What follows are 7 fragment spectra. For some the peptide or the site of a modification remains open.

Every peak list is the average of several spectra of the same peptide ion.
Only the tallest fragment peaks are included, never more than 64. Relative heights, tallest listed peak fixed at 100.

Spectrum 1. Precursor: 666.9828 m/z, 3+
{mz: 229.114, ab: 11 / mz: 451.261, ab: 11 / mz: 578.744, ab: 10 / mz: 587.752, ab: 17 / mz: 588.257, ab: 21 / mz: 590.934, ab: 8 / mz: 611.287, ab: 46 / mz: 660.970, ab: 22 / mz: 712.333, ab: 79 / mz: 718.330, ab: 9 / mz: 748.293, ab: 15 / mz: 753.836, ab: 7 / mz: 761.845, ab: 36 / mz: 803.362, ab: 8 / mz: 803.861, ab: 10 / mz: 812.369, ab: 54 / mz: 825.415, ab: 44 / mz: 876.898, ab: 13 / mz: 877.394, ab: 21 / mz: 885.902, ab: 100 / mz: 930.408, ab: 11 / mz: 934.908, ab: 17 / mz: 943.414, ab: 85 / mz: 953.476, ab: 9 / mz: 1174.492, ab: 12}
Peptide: LDFTSNHGSSQLTC(cam)IYR (99%)
Modified residues: carbamidomethylation on C14
Formula: C85H131N25O29S
Calculated mass: 1997.9265 Da
Peaks accounted for:
{mz: 229.114, ab: 11, id: b2 / mz: 451.261, ab: 11, id: y3 / mz: 578.744, ab: 10, id: b11-H2O(2+) / mz: 587.752, ab: 17, id: b11(2+) / mz: 588.257, ab: 21, id: b11(2+) iso1 / mz: 590.934, ab: 8, id: y15(3+) / mz: 611.287, ab: 46, id: y4 / mz: 660.970, ab: 22, id: prec-H2O(3+) / mz: 712.333, ab: 79, id: y5 / mz: 718.330, ab: 9, id: y12(2+) / mz: 748.293, ab: 15, id: n/a / mz: 753.836, ab: 7, id: n/a / mz: 761.845, ab: 36, id: y13(2+) / mz: 803.362, ab: 8, id: y14-H2O(2+) / mz: 803.861, ab: 10, id: y14-NH3(2+) / mz: 812.369, ab: 54, id: y14(2+) / mz: 825.415, ab: 44, id: y6 / mz: 876.898, ab: 13, id: y15-H2O(2+) / mz: 877.394, ab: 21, id: y15-NH3(2+) / mz: 885.902, ab: 100, id: y15(2+) / mz: 930.408, ab: 11, id: n/a / mz: 934.908, ab: 17, id: y16-NH3(2+) / mz: 943.414, ab: 85, id: y16(2+) / mz: 953.476, ab: 9, id: y7 / mz: 1174.492, ab: 12, id: b11}

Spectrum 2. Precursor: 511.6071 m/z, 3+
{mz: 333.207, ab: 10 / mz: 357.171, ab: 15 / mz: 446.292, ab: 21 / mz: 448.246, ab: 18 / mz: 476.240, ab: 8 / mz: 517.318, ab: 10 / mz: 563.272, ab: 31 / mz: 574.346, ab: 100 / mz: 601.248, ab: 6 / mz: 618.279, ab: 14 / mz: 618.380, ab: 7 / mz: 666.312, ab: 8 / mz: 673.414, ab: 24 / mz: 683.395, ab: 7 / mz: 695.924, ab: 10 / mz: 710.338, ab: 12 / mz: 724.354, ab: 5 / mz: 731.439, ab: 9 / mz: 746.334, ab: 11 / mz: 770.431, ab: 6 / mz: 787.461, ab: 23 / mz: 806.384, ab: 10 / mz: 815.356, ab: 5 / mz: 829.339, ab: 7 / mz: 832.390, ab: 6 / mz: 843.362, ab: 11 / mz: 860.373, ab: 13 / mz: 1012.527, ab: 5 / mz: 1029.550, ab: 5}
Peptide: IENFNQNVGALSVK (99%)
Modified residues: none
Formula: C67H109N19O22
Calculated mass: 1531.7995 Da
Peaks accounted for:
{mz: 333.207, ab: 10, id: y3 / mz: 357.171, ab: 15, id: b3 / mz: 446.292, ab: 21, id: y4 / mz: 448.246, ab: 18, id: n/a / mz: 476.240, ab: 8, id: n/a / mz: 517.318, ab: 10, id: y5 / mz: 563.272, ab: 31, id: n/a / mz: 574.346, ab: 100, id: y6 / mz: 601.248, ab: 6, id: b5-NH3 / mz: 618.279, ab: 14, id: b5 / mz: 618.380, ab: 7, id: n/a / mz: 666.312, ab: 8, id: n/a / mz: 673.414, ab: 24, id: y7 / mz: 683.395, ab: 7, id: n/a / mz: 695.924, ab: 10, id: n/a / mz: 710.338, ab: 12, id: n/a / mz: 724.354, ab: 5, id: n/a / mz: 731.439, ab: 9, id: n/a / mz: 746.334, ab: 11, id: b6 / mz: 770.431, ab: 6, id: y8-NH3 / mz: 787.461, ab: 23, id: y8 / mz: 806.384, ab: 10, id: n/a / mz: 815.356, ab: 5, id: n/a / mz: 829.339, ab: 7, id: n/a / mz: 832.390, ab: 6, id: a7 / mz: 843.362, ab: 11, id: n/a / mz: 860.373, ab: 13, id: b7 / mz: 1012.527, ab: 5, id: y10-NH3 / mz: 1029.550, ab: 5, id: y10}

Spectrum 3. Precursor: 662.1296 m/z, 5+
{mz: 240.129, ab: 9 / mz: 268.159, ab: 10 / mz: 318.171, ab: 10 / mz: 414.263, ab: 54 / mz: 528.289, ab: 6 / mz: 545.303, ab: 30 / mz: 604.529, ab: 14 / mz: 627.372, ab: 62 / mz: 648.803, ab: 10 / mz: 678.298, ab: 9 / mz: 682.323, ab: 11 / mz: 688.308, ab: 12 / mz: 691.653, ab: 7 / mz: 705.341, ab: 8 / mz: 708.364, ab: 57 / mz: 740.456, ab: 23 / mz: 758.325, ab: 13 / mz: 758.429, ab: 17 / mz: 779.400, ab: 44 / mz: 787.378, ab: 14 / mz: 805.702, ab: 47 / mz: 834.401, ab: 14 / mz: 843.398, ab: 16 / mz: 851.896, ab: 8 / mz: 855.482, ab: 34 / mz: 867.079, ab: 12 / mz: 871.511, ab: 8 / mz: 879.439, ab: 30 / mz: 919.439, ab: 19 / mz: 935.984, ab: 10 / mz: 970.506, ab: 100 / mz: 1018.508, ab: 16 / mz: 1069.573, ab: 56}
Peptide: KWNVC(cam)VIGSHDLYEHPHINDLAYMPAVK (90%)
Modified residues: carbamidomethylation on C5
Formula: C150H224N40O41S2
Calculated mass: 3305.6114 Da
Peaks accounted for:
{mz: 240.129, ab: 9, id: n/a / mz: 268.159, ab: 10, id: int(PAV) / mz: 318.171, ab: 10, id: n/a / mz: 414.263, ab: 54, id: y4 / mz: 528.289, ab: 6, id: b4 / mz: 545.303, ab: 30, id: y5 / mz: 604.529, ab: 14, id: n/a / mz: 627.372, ab: 62, id: n/a / mz: 648.803, ab: 10, id: b11(2+) / mz: 678.298, ab: 9, id: n/a / mz: 682.323, ab: 11, id: n/a / mz: 688.308, ab: 12, id: b5 / mz: 691.653, ab: 7, id: b17(3+) / mz: 705.341, ab: 8, id: b12(2+) / mz: 708.364, ab: 57, id: y6 / mz: 740.456, ab: 23, id: n/a / mz: 758.325, ab: 13, id: n/a / mz: 758.429, ab: 17, id: n/a / mz: 779.400, ab: 44, id: y7 / mz: 787.378, ab: 14, id: b6 / mz: 805.702, ab: 47, id: b20(3+) / mz: 834.401, ab: 14, id: n/a / mz: 843.398, ab: 16, id: b21(3+) / mz: 851.896, ab: 8, id: n/a / mz: 855.482, ab: 34, id: n/a / mz: 867.079, ab: 12, id: b22(3+) / mz: 871.511, ab: 8, id: n/a / mz: 879.439, ab: 30, id: n/a / mz: 919.439, ab: 19, id: n/a / mz: 935.984, ab: 10, id: n/a / mz: 970.506, ab: 100, id: n/a / mz: 1018.508, ab: 16, id: n/a / mz: 1069.573, ab: 56, id: n/a}

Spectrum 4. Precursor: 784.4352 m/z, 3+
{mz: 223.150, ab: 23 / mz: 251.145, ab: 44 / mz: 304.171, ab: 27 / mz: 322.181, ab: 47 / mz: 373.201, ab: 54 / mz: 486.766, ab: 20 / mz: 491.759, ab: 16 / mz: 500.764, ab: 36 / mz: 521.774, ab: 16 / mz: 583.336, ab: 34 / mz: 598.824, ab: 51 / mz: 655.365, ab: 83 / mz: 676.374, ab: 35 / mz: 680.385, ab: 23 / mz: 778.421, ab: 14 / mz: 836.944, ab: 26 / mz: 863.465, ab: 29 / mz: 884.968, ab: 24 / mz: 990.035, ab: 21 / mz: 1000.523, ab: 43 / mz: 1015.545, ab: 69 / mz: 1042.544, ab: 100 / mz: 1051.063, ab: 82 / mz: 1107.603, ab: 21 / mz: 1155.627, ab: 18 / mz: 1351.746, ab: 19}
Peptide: HLAPFLPSHPVIPTGGFPLPEK (90%)
Modified residues: none
Formula: C114H171N27O27
Calculated mass: 2350.2838 Da
Peaks accounted for:
{mz: 223.150, ab: 23, id: a2 / mz: 251.145, ab: 44, id: b2 / mz: 304.171, ab: 27, id: b3-H2O / mz: 322.181, ab: 47, id: b3 / mz: 373.201, ab: 54, id: y3 / mz: 486.766, ab: 20, id: n/a / mz: 491.759, ab: 16, id: b9-H2O(2+) / mz: 500.764, ab: 36, id: b9(2+) / mz: 521.774, ab: 16, id: y10(2+) / mz: 583.336, ab: 34, id: y5 / mz: 598.824, ab: 51, id: b11(2+) / mz: 655.365, ab: 83, id: b12(2+) / mz: 676.374, ab: 35, id: y13(2+) / mz: 680.385, ab: 23, id: n/a / mz: 778.421, ab: 14, id: prec-H2O(3+) / mz: 836.944, ab: 26, id: y16(2+) / mz: 863.465, ab: 29, id: b8 / mz: 884.968, ab: 24, id: b17(2+) / mz: 990.035, ab: 21, id: b19(2+) / mz: 1000.523, ab: 43, id: b9 / mz: 1015.545, ab: 69, id: y19(2+) / mz: 1042.544, ab: 100, id: y10 / mz: 1051.063, ab: 82, id: y20(2+) / mz: 1107.603, ab: 21, id: y21(2+) / mz: 1155.627, ab: 18, id: y11 / mz: 1351.746, ab: 19, id: y13}

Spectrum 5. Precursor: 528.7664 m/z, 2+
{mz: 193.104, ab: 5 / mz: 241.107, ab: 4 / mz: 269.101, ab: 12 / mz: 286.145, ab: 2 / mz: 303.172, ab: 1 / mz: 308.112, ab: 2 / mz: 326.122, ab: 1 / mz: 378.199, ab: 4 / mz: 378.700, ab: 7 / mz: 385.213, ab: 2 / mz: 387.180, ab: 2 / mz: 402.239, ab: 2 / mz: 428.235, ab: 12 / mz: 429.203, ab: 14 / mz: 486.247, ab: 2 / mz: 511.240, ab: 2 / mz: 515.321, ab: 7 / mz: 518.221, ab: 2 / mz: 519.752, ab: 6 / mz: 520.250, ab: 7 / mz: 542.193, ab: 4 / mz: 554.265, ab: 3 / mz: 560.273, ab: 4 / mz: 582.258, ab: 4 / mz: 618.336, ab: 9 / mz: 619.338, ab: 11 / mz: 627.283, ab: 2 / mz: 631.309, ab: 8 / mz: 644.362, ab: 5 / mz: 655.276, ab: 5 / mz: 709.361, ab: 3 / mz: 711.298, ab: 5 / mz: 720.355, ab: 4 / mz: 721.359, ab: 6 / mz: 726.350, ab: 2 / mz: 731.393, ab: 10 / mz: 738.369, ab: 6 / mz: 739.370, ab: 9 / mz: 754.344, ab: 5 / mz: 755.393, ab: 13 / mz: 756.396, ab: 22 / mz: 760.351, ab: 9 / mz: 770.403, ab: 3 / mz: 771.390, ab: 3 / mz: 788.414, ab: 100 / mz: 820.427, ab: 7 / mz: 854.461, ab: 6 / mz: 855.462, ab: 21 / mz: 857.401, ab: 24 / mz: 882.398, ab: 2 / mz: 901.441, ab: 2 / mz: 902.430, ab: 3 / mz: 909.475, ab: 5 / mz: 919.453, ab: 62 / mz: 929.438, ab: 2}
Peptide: HMGSELVQR (99%)
Modified residues: none
Formula: C43H73N15O14S
Calculated mass: 1055.5182 Da
Peaks accounted for:
{mz: 193.104, ab: 5, id: n/a / mz: 241.107, ab: 4, id: a2 / mz: 269.101, ab: 12, id: b2 / mz: 286.145, ab: 2, id: y2-NH3 / mz: 303.172, ab: 1, id: y2 / mz: 308.112, ab: 2, id: b3-H2O / mz: 326.122, ab: 1, id: b3 / mz: 378.199, ab: 4, id: n/a / mz: 378.700, ab: 7, id: n/a / mz: 385.213, ab: 2, id: y3-NH3 / mz: 387.180, ab: 2, id: int(GSEL) / mz: 402.239, ab: 2, id: y3 / mz: 428.235, ab: 12, id: n/a / mz: 429.203, ab: 14, id: n/a / mz: 486.247, ab: 2, id: n/a / mz: 511.240, ab: 2, id: n/a / mz: 515.321, ab: 7, id: y4 / mz: 518.221, ab: 2, id: n/a / mz: 519.752, ab: 6, id: prec-H2O(2+) / mz: 520.250, ab: 7, id: prec-NH3(2+) / mz: 542.193, ab: 4, id: b5 / mz: 554.265, ab: 3, id: n/a / mz: 560.273, ab: 4, id: n/a / mz: 582.258, ab: 4, id: n/a / mz: 618.336, ab: 9, id: n/a / mz: 619.338, ab: 11, id: n/a / mz: 627.283, ab: 2, id: a6 / mz: 631.309, ab: 8, id: n/a / mz: 644.362, ab: 5, id: y5 / mz: 655.276, ab: 5, id: b6 / mz: 709.361, ab: 3, id: n/a / mz: 711.298, ab: 5, id: n/a / mz: 720.355, ab: 4, id: n/a / mz: 721.359, ab: 6, id: n/a / mz: 726.350, ab: 2, id: a7 / mz: 731.393, ab: 10, id: y6 / mz: 738.369, ab: 6, id: n/a / mz: 739.370, ab: 9, id: n/a / mz: 754.344, ab: 5, id: b7 / mz: 755.393, ab: 13, id: n/a / mz: 756.396, ab: 22, id: n/a / mz: 760.351, ab: 9, id: n/a / mz: 770.403, ab: 3, id: y7-H2O / mz: 771.390, ab: 3, id: y7-NH3 / mz: 788.414, ab: 100, id: y7 / mz: 820.427, ab: 7, id: n/a / mz: 854.461, ab: 6, id: n/a / mz: 855.462, ab: 21, id: n/a / mz: 857.401, ab: 24, id: n/a / mz: 882.398, ab: 2, id: b8 / mz: 901.441, ab: 2, id: y8-H2O / mz: 902.430, ab: 3, id: y8-NH3 / mz: 909.475, ab: 5, id: n/a / mz: 919.453, ab: 62, id: y8 / mz: 929.438, ab: 2, id: n/a}

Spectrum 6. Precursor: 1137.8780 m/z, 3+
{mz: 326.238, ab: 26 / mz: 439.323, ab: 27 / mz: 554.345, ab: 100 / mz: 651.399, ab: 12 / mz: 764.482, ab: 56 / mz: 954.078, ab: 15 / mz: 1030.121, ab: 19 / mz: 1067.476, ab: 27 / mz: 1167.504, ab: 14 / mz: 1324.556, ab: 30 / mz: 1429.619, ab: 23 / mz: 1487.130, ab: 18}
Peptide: IVILDPLPGC(cam)PASSVC(cam)DEHVIGSFNDEDTVR (60%)
Peaks accounted for:
{mz: 326.238, ab: 26, id: b3 / mz: 439.323, ab: 27, id: b4 / mz: 554.345, ab: 100, id: b5 / mz: 651.399, ab: 12, id: b6 / mz: 764.482, ab: 56, id: b7 / mz: 954.078, ab: 15, id: n/a / mz: 1030.121, ab: 19, id: n/a / mz: 1067.476, ab: 27, id: n/a / mz: 1167.504, ab: 14, id: y21(2+) / mz: 1324.556, ab: 30, id: y24(2+) / mz: 1429.619, ab: 23, id: y26(2+) / mz: 1487.130, ab: 18, id: y27(2+)}

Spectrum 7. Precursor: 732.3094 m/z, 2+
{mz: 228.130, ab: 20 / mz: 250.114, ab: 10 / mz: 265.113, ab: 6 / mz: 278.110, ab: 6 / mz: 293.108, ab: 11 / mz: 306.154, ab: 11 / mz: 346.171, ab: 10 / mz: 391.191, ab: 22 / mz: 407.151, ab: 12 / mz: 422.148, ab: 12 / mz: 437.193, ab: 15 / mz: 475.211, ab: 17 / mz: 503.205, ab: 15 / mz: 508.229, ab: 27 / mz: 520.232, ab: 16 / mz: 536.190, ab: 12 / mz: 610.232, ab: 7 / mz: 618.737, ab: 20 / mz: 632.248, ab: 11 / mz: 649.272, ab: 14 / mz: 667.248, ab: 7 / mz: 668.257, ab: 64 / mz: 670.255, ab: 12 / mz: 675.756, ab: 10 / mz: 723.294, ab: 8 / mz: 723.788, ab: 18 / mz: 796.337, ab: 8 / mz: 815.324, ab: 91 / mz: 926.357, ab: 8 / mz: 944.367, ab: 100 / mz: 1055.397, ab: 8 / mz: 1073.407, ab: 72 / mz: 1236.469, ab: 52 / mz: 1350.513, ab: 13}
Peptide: INYEEFC(cam)AMMR (99%)
Modified residues: carbamidomethylation on C7
Formula: C62H94N16O19S3
Calculated mass: 1462.6043 Da
Peaks accounted for:
{mz: 228.130, ab: 20, id: b2 / mz: 250.114, ab: 10, id: int(NY-CO) / mz: 265.113, ab: 6, id: int(YE-CO) / mz: 278.110, ab: 6, id: int(NY) / mz: 293.108, ab: 11, id: int(YE) / mz: 306.154, ab: 11, id: y2 / mz: 346.171, ab: 10, id: n/a / mz: 391.191, ab: 22, id: b3 / mz: 407.151, ab: 12, id: int(NYE) / mz: 422.148, ab: 12, id: int(YEE) / mz: 437.193, ab: 15, id: y3 / mz: 475.211, ab: 17, id: n/a / mz: 503.205, ab: 15, id: b4-NH3 / mz: 508.229, ab: 27, id: y4 / mz: 520.232, ab: 16, id: b4 / mz: 536.190, ab: 12, id: int(NYEE) / mz: 610.232, ab: 7, id: n/a / mz: 618.737, ab: 20, id: y9(2+) / mz: 632.248, ab: 11, id: b5-NH3 / mz: 649.272, ab: 14, id: b5 / mz: 667.248, ab: 7, id: y10-NH3(2+) / mz: 668.257, ab: 64, id: y5 / mz: 670.255, ab: 12, id: n/a / mz: 675.756, ab: 10, id: y10(2+) / mz: 723.294, ab: 8, id: prec-H2O(2+) / mz: 723.788, ab: 18, id: prec-NH3(2+) / mz: 796.337, ab: 8, id: b6 / mz: 815.324, ab: 91, id: y6 / mz: 926.357, ab: 8, id: y7-H2O / mz: 944.367, ab: 100, id: y7 / mz: 1055.397, ab: 8, id: y8-H2O / mz: 1073.407, ab: 72, id: y8 / mz: 1236.469, ab: 52, id: y9 / mz: 1350.513, ab: 13, id: y10}

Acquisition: Sample species: Zea mays. Peptide fragmentation: CID.